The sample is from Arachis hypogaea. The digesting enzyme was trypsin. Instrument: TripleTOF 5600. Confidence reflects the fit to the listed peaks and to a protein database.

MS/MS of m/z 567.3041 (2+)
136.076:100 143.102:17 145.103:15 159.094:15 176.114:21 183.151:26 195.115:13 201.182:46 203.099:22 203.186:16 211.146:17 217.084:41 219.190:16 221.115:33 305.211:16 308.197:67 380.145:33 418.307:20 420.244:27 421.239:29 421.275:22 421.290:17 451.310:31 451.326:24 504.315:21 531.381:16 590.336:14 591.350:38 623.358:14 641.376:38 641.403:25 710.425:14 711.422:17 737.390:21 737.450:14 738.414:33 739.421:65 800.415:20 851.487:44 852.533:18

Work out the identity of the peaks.
221.115  y2
641.376  y6
217.084  b2
380.145  b3
800.415  b7
203.099  y2-H2O
308.197  internal-LPP
136.076  imm Y

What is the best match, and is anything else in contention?
TDYLPPILTT, 99%

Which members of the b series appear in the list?
b2, b3 and b7.